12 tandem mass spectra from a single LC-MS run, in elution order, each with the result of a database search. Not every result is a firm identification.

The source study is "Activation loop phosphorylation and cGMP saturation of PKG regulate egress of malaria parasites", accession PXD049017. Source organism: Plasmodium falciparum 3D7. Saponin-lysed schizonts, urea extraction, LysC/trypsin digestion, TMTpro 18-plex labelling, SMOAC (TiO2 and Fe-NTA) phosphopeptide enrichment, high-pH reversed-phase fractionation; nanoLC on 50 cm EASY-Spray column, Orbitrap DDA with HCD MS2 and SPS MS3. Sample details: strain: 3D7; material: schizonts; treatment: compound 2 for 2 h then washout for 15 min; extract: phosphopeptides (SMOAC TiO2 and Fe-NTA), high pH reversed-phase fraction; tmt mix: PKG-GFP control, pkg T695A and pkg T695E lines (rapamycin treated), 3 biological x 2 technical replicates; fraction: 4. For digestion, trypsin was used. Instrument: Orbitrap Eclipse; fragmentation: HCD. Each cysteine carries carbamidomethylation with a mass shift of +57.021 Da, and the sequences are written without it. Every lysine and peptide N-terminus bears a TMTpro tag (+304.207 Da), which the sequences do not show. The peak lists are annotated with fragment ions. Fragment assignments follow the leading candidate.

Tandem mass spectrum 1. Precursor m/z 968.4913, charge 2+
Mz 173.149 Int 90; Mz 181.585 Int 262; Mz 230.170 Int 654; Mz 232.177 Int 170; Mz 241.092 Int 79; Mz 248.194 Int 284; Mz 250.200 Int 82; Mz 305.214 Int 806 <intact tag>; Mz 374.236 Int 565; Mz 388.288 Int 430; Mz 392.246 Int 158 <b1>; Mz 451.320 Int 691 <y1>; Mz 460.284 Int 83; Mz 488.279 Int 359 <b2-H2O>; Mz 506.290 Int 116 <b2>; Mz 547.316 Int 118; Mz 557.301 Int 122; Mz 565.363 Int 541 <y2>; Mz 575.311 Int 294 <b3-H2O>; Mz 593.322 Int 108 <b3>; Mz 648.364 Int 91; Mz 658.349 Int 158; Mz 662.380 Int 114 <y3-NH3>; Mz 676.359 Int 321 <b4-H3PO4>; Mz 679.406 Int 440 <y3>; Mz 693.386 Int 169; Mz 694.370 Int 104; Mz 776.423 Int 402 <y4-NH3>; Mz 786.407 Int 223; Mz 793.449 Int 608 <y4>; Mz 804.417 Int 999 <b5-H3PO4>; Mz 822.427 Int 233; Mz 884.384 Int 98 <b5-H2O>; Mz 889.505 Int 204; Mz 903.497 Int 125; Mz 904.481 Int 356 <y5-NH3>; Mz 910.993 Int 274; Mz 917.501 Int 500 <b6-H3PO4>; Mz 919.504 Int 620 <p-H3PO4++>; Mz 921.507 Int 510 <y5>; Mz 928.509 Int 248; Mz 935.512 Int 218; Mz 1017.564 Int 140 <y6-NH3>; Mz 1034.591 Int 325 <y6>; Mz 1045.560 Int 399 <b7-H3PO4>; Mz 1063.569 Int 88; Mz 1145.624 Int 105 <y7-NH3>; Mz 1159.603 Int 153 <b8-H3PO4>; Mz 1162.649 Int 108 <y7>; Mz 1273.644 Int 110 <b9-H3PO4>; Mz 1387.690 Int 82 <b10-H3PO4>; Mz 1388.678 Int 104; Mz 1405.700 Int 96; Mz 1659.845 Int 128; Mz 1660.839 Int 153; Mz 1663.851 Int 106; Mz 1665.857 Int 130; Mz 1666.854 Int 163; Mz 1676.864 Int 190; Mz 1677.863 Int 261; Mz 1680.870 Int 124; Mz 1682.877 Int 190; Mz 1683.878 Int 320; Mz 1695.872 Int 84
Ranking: {"SNST[Phospho]QIQNNNK": "55%", "SNS[Phospho]TQIQNNNK": "45%"}
Positional isomers that this scan does not fully resolve.
Taxon: Plasmodium falciparum
Observed mass: 1934.968 Da

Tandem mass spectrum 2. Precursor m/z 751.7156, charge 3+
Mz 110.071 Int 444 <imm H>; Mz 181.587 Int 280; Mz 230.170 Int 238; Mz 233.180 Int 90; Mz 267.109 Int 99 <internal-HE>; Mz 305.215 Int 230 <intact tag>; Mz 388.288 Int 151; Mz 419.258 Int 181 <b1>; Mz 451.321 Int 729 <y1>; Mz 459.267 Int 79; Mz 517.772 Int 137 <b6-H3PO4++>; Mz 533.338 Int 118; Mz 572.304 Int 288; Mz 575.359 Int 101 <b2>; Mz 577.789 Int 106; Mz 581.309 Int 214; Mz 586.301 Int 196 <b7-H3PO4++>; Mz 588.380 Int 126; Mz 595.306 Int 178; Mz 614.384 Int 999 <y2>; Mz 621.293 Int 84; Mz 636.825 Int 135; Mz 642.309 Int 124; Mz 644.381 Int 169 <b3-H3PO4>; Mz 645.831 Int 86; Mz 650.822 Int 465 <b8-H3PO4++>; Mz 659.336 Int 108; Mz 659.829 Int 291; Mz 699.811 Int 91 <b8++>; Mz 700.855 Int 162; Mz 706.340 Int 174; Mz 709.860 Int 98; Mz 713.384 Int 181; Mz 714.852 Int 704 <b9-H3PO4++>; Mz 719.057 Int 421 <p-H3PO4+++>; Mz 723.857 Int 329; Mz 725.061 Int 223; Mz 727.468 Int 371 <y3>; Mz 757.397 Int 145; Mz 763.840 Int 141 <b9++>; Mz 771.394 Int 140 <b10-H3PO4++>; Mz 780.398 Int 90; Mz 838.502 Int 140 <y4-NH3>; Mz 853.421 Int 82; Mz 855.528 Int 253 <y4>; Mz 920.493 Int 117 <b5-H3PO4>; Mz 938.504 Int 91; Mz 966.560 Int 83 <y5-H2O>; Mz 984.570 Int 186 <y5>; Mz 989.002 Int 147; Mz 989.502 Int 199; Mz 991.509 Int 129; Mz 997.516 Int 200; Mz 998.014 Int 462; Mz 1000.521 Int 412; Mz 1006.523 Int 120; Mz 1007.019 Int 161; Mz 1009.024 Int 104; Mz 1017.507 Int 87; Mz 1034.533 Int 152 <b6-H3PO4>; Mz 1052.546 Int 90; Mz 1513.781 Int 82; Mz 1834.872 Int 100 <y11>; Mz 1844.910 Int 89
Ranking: {"NRS[Phospho]FENHEQIYK": "99%"}
Calculated mass: 2252.1236 Da
Error: +0.6 ppm
Explained intensity: 50%
Taxon: Plasmodium falciparum
Observed mass: 2252.125 Da
Order not fixed by the main ion series: S3-H7

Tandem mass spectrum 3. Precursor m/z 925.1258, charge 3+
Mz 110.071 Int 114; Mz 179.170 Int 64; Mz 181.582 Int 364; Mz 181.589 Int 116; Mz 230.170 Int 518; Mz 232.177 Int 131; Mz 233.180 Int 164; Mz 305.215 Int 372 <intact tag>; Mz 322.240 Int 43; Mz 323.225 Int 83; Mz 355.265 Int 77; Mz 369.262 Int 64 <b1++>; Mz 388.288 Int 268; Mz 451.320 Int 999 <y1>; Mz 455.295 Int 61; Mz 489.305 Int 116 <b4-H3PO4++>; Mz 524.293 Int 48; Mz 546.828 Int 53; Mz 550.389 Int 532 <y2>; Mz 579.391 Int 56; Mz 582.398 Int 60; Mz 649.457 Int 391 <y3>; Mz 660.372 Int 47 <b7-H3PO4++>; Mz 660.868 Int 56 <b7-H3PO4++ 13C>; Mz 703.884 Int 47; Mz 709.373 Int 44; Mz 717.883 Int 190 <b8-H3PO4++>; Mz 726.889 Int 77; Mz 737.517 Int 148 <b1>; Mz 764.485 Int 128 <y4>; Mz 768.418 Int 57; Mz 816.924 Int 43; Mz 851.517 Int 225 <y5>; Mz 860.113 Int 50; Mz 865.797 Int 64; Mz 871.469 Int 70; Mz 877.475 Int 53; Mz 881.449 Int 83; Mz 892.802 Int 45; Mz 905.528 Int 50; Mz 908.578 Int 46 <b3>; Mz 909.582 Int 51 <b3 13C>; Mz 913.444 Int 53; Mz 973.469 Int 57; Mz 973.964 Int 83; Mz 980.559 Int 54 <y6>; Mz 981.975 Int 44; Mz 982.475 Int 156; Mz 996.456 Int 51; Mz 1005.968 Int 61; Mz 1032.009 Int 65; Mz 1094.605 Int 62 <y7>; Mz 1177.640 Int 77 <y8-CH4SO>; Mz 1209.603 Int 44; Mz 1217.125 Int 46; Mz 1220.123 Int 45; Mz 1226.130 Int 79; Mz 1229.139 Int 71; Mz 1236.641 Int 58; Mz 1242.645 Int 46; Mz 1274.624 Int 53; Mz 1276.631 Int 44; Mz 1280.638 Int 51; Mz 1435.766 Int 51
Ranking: {"KGNS[Phospho]NNNDM[Oxidation]NESDVVK": "99%"}
Calculated mass: 2772.3571 Da
Error: -0.6 ppm
Explained intensity: 47%
Taxon: Plasmodium falciparum
Observed mass: 2772.356 Da
Order not fixed by the main ion series: G2-N3, S4-M9

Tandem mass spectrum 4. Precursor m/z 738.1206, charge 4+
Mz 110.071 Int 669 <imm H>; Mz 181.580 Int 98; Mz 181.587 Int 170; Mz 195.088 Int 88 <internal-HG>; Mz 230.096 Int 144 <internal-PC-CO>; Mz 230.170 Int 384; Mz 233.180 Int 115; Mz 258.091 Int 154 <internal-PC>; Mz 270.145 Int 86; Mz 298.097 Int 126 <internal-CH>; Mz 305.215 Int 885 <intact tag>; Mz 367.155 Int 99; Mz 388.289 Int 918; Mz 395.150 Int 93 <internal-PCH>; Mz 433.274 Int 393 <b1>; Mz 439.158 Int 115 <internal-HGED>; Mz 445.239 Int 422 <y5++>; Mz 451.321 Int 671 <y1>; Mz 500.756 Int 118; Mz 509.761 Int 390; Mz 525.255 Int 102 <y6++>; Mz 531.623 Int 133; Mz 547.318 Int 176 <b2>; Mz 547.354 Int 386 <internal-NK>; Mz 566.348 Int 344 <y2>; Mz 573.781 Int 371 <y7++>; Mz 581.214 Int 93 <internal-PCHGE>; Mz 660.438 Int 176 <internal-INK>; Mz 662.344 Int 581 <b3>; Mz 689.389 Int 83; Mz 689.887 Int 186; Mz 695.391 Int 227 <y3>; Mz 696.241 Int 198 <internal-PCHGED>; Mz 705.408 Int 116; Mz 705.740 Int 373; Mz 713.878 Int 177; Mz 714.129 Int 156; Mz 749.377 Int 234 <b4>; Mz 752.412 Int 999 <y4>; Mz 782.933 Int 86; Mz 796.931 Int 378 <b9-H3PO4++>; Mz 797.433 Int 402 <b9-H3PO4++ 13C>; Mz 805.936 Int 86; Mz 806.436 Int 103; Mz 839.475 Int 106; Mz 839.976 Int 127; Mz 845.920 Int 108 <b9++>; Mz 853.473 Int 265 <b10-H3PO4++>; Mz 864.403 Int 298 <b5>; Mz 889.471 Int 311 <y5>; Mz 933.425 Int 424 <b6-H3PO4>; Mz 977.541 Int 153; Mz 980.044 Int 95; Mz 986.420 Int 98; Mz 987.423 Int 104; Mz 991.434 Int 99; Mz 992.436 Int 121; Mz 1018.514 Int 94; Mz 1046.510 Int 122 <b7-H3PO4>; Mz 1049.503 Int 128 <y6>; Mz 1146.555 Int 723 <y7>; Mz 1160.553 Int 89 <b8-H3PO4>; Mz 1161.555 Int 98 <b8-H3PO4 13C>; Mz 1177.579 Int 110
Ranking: {"QNDSDS[Phospho]INKIPCHGEDK": "99%"}
Calculated mass: 2948.4521 Da
Error: +0.4 ppm
Explained intensity: 69%
Taxon: Plasmodium falciparum
Observed mass: 2948.453 Da
Order not fixed by the main ion series: S6-K9

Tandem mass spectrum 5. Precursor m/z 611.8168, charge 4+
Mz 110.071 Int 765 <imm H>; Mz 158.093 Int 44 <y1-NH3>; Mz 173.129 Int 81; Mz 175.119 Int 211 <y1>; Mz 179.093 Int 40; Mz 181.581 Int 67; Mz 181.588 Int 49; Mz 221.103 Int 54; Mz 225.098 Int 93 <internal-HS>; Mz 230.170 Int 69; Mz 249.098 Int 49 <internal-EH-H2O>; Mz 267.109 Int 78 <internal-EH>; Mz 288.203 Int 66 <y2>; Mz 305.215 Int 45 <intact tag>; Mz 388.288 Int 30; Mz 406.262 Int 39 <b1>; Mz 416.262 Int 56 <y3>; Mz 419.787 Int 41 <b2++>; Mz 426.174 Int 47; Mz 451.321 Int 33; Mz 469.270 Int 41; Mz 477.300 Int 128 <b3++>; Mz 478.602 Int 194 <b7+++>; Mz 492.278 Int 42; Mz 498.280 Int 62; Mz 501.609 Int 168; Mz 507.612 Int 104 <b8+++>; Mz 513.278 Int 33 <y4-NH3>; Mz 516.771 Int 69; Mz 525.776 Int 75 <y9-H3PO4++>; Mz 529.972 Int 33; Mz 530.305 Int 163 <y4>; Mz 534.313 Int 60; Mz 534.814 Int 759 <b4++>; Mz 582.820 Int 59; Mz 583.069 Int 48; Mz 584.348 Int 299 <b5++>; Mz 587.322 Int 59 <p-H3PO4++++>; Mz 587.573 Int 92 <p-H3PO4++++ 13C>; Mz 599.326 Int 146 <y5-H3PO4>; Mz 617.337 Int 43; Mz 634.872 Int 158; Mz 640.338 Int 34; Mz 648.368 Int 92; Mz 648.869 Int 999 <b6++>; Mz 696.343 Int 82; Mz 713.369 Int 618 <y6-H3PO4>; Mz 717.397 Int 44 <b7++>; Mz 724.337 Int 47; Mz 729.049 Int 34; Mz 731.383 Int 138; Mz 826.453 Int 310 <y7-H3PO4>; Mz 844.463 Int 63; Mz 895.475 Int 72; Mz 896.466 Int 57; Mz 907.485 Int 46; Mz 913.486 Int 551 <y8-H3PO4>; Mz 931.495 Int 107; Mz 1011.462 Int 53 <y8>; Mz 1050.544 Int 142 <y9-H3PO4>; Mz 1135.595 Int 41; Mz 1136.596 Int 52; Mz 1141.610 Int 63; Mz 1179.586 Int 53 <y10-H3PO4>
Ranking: {"TKDDVEHSINS[Phospho]NQIR": "70%", "TKDDVEHS[Phospho]INSNQIR": "25%"}
Positional isomers that this scan does not fully resolve.
Taxon: Plasmodium falciparum
Observed mass: 2443.238 Da

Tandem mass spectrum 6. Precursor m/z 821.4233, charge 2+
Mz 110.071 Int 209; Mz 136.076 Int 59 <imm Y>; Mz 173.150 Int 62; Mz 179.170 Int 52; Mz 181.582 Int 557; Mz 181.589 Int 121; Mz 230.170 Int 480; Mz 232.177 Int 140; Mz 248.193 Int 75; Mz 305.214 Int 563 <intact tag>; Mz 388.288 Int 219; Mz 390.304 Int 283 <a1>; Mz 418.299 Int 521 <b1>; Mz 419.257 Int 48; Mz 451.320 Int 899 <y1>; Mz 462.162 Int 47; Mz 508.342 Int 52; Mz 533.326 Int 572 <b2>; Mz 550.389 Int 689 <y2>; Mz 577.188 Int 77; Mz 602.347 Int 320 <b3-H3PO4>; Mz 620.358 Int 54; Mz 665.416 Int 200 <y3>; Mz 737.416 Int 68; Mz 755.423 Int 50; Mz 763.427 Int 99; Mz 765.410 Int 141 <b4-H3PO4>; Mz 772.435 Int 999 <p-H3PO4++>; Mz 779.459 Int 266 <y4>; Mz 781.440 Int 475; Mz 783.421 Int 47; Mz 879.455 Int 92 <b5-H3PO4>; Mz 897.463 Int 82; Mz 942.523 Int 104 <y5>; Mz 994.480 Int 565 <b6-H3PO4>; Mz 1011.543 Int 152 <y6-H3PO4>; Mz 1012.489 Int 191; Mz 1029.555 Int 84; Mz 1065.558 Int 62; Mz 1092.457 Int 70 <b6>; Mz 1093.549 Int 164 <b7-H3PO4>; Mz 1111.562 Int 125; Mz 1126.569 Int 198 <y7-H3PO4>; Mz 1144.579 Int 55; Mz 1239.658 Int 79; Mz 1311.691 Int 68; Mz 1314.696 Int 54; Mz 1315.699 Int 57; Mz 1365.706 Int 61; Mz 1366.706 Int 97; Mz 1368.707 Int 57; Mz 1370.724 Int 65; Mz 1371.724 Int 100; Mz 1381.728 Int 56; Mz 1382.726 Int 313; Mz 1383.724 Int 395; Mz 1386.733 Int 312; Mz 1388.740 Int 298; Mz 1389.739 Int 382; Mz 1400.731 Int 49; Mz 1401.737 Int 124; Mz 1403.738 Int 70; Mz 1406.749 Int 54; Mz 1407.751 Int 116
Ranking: {"IDS[Phospho]YNDVK": "99%"}
Calculated mass: 1640.8308 Da
Error: +0.8 ppm
Explained intensity: 52%
Taxon: Plasmodium falciparum
Observed mass: 1640.832 Da
Order not fixed by the main ion series: none

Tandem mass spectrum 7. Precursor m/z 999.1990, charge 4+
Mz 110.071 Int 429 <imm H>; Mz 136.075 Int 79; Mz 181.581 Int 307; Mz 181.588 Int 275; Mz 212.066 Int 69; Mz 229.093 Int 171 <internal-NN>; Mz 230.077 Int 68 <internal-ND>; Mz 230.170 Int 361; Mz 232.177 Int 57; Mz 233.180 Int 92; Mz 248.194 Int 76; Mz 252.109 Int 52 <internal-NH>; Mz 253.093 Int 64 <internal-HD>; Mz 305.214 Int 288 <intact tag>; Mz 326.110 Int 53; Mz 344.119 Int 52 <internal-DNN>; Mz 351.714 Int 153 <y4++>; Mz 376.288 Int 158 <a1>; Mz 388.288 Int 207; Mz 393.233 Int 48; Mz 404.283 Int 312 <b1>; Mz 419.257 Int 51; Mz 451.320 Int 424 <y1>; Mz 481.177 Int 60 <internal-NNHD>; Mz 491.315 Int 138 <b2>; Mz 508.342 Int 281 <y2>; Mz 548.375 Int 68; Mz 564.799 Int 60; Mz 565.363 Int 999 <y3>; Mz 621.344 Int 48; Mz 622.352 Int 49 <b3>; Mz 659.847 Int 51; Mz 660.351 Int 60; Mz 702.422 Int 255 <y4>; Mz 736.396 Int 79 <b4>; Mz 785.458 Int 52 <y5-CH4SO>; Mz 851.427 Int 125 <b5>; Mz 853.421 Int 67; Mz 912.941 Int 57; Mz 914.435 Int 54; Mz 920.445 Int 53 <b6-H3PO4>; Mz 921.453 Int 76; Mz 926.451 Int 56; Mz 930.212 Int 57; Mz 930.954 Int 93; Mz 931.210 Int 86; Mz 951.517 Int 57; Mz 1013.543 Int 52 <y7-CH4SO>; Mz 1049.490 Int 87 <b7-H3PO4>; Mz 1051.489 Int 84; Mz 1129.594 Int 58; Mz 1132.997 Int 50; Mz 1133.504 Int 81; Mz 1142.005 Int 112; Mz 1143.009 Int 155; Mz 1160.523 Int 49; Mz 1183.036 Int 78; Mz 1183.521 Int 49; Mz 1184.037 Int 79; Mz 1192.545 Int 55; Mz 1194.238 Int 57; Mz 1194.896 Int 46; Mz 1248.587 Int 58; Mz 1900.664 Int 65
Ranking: {"VSMNDS[Phospho]ELS[Phospho]LNNHDNNNDVIINNNM[Oxidation]HGGK": "90%"}
Calculated mass: 3992.7681 Da
Error: -0.3 ppm
Explained intensity: 55%
Taxon: Plasmodium falciparum
Observed mass: 3992.767 Da
Order not fixed by the main ion series: S6-M25

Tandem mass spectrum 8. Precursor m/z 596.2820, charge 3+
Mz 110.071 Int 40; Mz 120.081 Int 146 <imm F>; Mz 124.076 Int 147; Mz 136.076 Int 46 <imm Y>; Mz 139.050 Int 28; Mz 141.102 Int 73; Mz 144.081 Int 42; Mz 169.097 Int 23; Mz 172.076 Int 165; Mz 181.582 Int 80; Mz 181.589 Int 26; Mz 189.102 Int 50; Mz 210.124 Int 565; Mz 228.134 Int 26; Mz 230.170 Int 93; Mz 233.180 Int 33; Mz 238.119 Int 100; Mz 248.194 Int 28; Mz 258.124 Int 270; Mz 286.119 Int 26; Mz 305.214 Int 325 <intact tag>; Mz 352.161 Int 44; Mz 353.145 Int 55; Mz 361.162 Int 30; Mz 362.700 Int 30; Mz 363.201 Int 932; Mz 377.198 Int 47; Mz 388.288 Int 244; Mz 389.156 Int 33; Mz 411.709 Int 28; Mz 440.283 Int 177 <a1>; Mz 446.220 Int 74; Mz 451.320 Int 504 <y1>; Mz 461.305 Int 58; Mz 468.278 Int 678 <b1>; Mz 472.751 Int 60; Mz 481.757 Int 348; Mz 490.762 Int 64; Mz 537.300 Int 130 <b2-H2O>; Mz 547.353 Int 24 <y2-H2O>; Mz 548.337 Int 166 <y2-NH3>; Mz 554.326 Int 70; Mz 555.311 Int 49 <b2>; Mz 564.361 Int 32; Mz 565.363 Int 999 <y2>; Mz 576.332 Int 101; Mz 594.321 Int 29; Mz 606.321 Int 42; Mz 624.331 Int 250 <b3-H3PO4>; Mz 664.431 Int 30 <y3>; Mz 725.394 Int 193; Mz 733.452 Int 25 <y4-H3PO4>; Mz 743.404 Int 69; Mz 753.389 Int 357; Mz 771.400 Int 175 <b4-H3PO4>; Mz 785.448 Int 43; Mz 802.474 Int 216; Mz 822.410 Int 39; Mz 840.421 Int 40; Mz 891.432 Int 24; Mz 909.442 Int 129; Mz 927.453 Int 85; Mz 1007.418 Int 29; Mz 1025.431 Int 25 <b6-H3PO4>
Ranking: {"YSS[Phospho]FSS[Phospho]VNK": "50%", "YSS[Phospho]FS[Phospho]SVNK": "35%", "YSSFS[Phospho]S[Phospho]VNK": "10%"}
Positional isomers that this scan does not fully resolve.
Observed mass: 1785.824 Da

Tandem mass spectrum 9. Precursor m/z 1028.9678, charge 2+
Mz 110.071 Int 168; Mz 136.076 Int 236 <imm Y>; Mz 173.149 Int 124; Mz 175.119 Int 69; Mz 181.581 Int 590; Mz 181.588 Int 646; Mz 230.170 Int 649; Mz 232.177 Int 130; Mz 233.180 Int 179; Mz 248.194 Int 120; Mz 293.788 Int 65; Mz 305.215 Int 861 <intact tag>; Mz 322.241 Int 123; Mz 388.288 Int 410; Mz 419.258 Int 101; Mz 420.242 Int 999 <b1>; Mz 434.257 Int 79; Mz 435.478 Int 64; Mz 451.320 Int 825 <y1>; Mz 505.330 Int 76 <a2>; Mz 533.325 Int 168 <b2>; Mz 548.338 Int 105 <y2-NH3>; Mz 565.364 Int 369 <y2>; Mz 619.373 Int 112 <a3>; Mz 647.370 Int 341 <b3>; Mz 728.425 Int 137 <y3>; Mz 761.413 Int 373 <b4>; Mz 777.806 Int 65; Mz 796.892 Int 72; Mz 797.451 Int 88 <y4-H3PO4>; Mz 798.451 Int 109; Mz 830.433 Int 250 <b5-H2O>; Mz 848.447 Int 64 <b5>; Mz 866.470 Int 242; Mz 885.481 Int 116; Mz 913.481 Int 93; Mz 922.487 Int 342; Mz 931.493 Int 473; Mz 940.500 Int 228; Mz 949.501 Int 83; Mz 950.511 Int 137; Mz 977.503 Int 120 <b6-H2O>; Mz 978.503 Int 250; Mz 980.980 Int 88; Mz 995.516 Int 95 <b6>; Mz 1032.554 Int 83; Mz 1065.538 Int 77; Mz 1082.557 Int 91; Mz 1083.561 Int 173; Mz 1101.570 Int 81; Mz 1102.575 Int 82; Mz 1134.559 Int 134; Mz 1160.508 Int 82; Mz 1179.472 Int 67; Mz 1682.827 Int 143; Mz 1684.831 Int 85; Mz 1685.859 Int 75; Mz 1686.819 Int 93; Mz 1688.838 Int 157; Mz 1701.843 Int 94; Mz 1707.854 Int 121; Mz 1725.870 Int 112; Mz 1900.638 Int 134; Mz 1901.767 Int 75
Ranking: {"DLNNSFS[Phospho]S[Phospho]YNK": "98%"}
Calculated mass: 2055.9201 Da
Error: +0.5 ppm
Explained intensity: 40%
Taxon: Plasmodium falciparum
Observed mass: 2055.921 Da
Order not fixed by the main ion series: none

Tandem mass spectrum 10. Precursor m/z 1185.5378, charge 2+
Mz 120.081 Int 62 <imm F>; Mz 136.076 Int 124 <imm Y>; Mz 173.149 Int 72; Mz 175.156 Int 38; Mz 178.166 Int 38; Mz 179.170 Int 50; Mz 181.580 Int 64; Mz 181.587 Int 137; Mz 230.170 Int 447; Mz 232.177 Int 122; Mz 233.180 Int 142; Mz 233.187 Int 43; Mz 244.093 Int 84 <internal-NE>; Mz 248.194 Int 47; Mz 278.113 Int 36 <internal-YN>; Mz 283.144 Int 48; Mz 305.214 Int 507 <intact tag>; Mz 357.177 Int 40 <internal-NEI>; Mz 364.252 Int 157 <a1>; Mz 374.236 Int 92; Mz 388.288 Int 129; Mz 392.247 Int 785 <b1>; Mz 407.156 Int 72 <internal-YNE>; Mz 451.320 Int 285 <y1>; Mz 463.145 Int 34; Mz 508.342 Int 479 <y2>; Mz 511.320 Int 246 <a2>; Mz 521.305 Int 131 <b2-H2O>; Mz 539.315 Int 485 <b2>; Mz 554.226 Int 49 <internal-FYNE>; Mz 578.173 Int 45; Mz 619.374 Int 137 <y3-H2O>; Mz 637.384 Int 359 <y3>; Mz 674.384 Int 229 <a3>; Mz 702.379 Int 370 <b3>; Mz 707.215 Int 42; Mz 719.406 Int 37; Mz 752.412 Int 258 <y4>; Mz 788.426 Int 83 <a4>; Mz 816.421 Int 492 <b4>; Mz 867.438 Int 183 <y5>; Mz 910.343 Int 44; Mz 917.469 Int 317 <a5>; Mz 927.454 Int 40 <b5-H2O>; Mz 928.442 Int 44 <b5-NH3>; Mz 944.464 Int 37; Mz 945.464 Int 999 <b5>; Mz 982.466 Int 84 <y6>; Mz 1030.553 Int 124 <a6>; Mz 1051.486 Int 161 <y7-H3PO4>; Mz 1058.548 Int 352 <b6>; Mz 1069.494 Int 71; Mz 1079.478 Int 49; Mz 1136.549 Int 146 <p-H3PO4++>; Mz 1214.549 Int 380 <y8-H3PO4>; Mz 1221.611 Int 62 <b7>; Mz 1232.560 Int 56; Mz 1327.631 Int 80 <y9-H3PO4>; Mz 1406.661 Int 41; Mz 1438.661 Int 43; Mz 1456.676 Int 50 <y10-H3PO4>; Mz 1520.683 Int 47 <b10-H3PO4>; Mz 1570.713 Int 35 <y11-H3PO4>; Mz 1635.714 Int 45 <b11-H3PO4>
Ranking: {"SFYNEIYS[Phospho]DDDEGK": "99%"}
Calculated mass: 2369.0597 Da
Error: +0.5 ppm
Explained intensity: 81%
Taxon: Plasmodium falciparum
Observed mass: 2369.061 Da
Order not fixed by the main ion series: none

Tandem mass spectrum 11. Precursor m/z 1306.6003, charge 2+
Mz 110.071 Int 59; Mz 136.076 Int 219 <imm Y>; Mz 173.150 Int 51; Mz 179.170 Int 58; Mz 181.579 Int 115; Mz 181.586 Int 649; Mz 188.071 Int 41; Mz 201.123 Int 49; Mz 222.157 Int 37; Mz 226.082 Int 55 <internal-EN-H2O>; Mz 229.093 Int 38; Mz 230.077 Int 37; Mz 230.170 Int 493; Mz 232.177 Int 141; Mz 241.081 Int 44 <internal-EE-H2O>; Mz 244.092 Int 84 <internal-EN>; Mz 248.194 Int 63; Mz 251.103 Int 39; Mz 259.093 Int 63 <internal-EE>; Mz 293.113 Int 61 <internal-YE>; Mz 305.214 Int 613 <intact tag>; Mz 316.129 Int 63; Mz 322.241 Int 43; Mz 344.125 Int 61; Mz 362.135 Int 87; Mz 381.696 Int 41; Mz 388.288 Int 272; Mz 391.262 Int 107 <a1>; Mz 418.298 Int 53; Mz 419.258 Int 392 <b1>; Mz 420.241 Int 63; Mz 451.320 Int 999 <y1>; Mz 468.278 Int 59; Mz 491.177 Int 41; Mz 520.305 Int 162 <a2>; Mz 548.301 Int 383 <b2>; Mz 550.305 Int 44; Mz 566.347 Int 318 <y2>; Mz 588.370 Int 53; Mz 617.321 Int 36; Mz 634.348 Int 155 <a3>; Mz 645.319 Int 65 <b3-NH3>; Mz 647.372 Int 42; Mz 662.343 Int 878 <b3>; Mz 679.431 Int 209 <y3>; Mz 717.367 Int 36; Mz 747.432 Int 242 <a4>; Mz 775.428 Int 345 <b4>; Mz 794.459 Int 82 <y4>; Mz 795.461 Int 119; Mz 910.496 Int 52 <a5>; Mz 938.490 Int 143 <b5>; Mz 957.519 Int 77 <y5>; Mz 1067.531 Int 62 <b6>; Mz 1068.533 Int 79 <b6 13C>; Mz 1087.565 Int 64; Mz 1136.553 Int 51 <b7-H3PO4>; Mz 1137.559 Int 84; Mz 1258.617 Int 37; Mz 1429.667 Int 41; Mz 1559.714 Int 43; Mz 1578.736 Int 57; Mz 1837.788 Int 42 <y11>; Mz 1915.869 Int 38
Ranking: {"NENIYES[Phospho]YEEYDIDK": "55%", "NENIYESY[Phospho]EEYDIDK": "40%"}
Positional isomers that this scan does not fully resolve.
Taxon: Plasmodium falciparum
Observed mass: 2611.186 Da

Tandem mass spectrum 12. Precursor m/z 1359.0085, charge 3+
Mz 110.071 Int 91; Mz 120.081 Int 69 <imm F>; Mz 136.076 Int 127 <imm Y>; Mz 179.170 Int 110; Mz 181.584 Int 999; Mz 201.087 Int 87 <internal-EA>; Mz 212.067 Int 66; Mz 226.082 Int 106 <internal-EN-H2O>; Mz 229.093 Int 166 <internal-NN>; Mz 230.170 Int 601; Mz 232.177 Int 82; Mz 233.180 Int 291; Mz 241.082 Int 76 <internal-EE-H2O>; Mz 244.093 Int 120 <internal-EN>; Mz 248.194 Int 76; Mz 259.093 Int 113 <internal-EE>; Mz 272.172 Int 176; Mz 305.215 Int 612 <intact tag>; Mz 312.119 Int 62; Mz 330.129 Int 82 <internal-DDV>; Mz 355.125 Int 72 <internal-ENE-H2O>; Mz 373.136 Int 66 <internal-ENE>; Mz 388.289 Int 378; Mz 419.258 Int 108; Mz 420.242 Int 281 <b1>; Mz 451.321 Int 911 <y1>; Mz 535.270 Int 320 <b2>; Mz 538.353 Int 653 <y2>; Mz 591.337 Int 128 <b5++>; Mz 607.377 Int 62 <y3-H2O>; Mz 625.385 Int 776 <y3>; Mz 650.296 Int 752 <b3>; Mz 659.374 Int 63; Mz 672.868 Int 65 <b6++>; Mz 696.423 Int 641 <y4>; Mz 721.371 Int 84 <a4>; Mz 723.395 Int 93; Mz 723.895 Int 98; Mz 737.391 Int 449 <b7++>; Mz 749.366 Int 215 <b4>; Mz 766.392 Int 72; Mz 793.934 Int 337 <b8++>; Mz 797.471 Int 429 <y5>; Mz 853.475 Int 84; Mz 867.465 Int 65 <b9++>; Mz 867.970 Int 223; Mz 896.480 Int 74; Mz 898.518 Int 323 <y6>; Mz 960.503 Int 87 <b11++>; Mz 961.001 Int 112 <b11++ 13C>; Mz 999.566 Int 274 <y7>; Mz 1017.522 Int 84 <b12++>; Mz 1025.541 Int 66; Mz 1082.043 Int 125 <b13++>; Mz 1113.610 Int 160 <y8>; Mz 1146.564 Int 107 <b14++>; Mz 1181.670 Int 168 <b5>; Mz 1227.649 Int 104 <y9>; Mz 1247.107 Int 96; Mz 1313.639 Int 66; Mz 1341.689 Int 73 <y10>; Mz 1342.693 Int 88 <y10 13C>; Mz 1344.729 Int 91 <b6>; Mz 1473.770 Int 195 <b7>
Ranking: {"DDDVKYELFGENEEAEELNNNTTTASSK": "99%"}
Calculated mass: 4074.0011 Da
Error: +0.6 ppm
Explained intensity: 71%
Taxon: Plasmodium falciparum
Observed mass: 4074.004 Da
Order not fixed by the main ion series: G10-E11, A15-L18